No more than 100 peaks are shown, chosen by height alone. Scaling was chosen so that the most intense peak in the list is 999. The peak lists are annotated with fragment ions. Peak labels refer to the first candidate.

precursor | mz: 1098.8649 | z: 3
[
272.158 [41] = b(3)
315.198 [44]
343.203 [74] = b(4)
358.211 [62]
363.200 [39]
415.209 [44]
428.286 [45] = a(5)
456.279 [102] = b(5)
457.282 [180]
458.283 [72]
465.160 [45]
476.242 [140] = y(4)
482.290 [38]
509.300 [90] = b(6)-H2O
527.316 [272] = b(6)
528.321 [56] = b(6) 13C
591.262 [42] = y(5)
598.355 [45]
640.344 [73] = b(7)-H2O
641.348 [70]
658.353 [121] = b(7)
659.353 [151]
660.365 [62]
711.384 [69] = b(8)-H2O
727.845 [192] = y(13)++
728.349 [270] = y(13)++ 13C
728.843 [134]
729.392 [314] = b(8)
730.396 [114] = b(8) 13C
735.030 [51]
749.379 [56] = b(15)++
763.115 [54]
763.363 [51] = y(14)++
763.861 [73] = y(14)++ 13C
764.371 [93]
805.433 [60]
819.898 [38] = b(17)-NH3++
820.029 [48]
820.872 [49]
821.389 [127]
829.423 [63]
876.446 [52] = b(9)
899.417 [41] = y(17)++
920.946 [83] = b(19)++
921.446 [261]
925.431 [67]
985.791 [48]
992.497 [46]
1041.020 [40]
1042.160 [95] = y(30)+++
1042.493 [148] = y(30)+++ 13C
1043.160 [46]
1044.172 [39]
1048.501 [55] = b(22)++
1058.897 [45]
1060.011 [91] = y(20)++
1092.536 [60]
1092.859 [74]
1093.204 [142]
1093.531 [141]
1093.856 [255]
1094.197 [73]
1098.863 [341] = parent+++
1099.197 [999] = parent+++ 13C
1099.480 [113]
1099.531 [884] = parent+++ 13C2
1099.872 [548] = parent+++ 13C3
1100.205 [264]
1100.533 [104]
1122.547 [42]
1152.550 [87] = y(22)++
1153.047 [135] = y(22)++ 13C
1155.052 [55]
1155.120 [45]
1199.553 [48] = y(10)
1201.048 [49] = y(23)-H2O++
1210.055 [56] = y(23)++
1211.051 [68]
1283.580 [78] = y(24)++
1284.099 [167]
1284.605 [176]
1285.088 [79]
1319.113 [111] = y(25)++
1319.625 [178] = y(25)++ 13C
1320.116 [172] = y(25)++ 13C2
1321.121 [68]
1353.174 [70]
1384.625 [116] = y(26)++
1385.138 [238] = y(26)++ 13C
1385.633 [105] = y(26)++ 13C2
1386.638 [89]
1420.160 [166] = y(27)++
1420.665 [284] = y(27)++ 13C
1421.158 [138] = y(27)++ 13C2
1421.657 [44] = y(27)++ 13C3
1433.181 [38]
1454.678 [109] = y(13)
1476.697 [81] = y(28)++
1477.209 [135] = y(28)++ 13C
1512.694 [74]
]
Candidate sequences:
* VATAIAMAFDNAALHGTNAPSAFQGYLDQSNK (high)
Modified residues: none
Chemical formula: C144H220N40O47S
Calculated mass: 3293.5775 Da
Mass error: -1.4 ppm
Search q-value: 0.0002
Organism: Mycobacterium phage
Neutral mass: 3293.573 Da

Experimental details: The sample derives from Mycobacterium phage Bxb1. Recorded for this sample: material: purified phage particles; extract: SDS lysate, S-trap tryptic digest. For digestion, trypsin was used. Data were collected on timsTOF Pro 2.